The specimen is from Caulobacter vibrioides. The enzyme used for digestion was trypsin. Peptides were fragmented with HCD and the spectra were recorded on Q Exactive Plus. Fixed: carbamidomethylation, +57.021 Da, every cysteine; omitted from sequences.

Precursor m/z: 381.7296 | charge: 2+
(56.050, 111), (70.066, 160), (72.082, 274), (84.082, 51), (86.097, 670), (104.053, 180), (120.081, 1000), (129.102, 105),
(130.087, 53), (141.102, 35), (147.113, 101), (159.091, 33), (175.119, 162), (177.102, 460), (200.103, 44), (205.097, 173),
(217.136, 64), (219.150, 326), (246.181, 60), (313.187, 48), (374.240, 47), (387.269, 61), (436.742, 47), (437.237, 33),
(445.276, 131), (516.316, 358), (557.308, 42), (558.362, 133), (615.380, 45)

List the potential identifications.
GFLAGAVK, confident, 99%

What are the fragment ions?
147.113 y1 | 246.181 y2 | 374.240 y4 | 445.276 y5 | 558.362 y6 | 205.097 b2 | 129.102 y1-H2O | 130.087 y1-NH3 | 177.102 a2 | 200.103 int AGA | 313.187 int LAGA | 72.082 immonium V | 84.082 immonium K-NH3 | 86.097 immonium L/I | 120.081 immonium F

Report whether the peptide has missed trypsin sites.
None.

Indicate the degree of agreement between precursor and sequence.
The computed m/z is 381.7291; the error is therefore +1.4 ppm.

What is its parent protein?
Aldo/keto reductase family protein (CCNA_03097, A0A0H3CCD3), residues 214 to 221.